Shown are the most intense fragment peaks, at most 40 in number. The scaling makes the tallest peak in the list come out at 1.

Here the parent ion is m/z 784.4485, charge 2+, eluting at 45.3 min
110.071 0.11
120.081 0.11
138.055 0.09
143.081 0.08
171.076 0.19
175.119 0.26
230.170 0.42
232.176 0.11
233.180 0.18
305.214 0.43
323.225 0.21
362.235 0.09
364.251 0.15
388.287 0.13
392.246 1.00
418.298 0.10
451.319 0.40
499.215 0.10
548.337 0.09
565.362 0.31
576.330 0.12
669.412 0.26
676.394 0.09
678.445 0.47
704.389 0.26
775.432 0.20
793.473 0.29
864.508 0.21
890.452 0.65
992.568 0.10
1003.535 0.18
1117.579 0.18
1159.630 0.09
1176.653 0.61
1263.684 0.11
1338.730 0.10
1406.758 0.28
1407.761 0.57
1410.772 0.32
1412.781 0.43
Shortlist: {"[TMTpro]-SPSQADINK[TMTpro]": "almost certain"}
Formula: C55[13C]14H116N14[15N]4O22
Calculated mass: 1566.8863 Da
Share of listed intensity explained: 59%
Cleavages seen: 7 of 8
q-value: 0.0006
Precursor neutral mass: 1566.882 Da
Residues whose order the peaks leave open: P2-S3
Interpreted peaks: 451.319 is y1; 565.362 is y2; 678.445 is y3; 793.473 is y4; 864.508 is y5; 992.568 is y6; 1176.653 is y8; 392.246 is b1; 576.330 is b3; 704.389 is b4; 775.432 is b5; 890.452 is b6; 1003.535 is b7; 1117.579 is b8; 1159.630 is y8-NH3; 364.251 is a1; 548.337 is a3; 676.394 is a4; 499.215 is int(PSQAD); 305.214 is whole tag

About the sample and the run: organism=Homo sapiens. Protease for the digest: trypsin. Data were collected with HCD fragmentation on Orbitrap Exploris 480.